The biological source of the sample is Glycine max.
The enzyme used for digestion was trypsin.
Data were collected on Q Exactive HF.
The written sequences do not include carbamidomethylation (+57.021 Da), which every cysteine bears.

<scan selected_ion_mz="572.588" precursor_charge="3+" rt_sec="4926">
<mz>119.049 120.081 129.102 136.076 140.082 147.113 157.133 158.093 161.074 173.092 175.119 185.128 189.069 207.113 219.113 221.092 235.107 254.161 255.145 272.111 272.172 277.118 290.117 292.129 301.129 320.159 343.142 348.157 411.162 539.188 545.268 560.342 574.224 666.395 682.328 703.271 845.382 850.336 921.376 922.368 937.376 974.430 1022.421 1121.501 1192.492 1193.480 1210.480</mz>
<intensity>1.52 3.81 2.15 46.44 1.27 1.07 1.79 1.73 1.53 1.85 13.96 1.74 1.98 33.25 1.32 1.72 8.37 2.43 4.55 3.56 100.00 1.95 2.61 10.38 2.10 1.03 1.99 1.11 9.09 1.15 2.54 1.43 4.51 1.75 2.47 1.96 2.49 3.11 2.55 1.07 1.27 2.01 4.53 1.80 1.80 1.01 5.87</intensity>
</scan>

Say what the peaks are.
{"175.12": "y1 +R", "272.17": "y2 +P", "545.27": "y5 +GTD", "682.33": "y6 +H", "845.38": "y7 +Y", "974.43": "y8 +E", "1121.50": "y9 +F", "235.11": "b2 +AY", "292.13": "b3 +G", "158.09": "y1-NH3", "254.16": "y2-H2O", "255.15": "y2-NH3", "207.11": "a2", "161.07": "int GM-CO", "173.09": "int TA", "189.07": "int GM", "219.11": "int AF", "221.09": "int YG", "277.12": "int FE", "290.12": "int GMT", "301.13": "int YH", "320.16": "int TAF", "348.16": "int AFE", "411.16": "int HGTD", "120.08": "imm. F", "136.08": "imm. Y"}

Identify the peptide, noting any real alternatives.
AYGMTAFEYHGTDPR [99%]

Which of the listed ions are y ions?
y1, y2, y5, y6, y7, y8 and y9.

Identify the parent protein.
caffeate O-methyltransferase (LOC100777636, I1KB23), residues 157 to 171; it is shared, with other genes numbering 5.

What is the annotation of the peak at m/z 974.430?
The identity of the m/z 974.430 peak is y8: the last 8 residues (EYHGTDPR), charge 1+.

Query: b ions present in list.
b2 and b3.